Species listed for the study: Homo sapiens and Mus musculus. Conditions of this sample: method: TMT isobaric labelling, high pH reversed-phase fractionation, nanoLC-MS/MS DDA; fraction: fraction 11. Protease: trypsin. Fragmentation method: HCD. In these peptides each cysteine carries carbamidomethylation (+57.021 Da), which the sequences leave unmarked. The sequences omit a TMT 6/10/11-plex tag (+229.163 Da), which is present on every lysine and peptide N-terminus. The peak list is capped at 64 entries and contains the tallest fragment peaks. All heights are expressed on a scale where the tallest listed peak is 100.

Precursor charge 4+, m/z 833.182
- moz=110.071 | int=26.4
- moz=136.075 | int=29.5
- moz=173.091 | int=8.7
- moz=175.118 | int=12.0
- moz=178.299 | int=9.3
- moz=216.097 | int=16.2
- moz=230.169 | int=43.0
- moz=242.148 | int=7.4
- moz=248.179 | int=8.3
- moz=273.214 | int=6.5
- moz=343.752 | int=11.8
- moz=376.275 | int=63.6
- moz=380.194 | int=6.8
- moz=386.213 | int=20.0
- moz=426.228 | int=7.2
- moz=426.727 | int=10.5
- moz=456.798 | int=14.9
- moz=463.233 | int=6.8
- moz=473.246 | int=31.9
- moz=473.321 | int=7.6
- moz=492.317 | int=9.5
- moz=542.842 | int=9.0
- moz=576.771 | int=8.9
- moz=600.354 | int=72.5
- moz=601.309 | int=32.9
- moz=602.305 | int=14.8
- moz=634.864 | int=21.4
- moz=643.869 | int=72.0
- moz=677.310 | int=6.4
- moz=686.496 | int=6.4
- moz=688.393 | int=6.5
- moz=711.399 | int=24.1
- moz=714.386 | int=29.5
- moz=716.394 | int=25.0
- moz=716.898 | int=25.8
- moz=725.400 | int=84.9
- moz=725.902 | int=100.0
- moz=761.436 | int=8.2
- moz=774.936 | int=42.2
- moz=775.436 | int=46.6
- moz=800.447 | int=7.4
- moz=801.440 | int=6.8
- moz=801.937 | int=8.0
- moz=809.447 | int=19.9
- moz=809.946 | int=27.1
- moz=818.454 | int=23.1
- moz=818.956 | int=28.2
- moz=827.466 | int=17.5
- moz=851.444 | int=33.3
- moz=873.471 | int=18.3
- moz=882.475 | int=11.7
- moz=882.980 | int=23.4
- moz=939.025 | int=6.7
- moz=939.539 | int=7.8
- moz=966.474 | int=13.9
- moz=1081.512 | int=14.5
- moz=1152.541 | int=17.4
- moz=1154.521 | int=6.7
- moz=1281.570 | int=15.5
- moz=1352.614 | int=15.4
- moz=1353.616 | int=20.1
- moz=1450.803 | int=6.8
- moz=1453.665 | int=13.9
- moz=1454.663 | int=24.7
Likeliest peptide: VKPEATDSYVSQLTAEADDHLQSPNR 0.99
PTMs: only the fixed ones; Theoretical neutral mass: 3328.6941 Da; Explained intensity: 81%; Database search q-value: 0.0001; Observed mass: 3328.699 Da; Order not shown by the fragments: V1-K2, P3-E4, P24-N25
Fragment matches: {"immonium H": 110.071, "immonium Y": 136.075, "int(AT)": 173.091, "y1": 175.118, "int(SQ)": 216.097, "tag ion": 230.169, "int(QL)": 242.148, "b2 2+": 343.752, "y3": 386.213, "y7 2+": 426.228, "b4 2+": 456.798, "y4": 473.246, "b5 2+": 492.317, "b6 2+": 542.842, "y10 2+": 576.771, "b7 2+": 600.354, "y5": 601.309, "b8-H2O 2+": 634.864, "b8 2+": 643.869, "b2": 686.496, "y6": 714.386, "b9-H2O 2+": 716.394, "b9-NH3 2+": 716.898, "b9 2+": 725.400, "b9 2+ iso1": 725.902, "b10 2+": 774.936, "b10 2+ iso1": 775.436, "b11-H2O 2+": 809.447, "b11-NH3 2+": 809.946, "b11 2+": 818.454, "b11 2+ iso1": 818.956, "y7": 851.444, "b12-H2O 2+": 873.471, "b12 2+": 882.475, "b12 2+ iso1": 882.980, "b13 2+": 939.025, "y8": 966.474, "y9": 1081.512, "y10": 1152.541, "y11": 1281.570, "y12": 1352.614, "y12 iso1": 1353.616, "y13": 1453.665}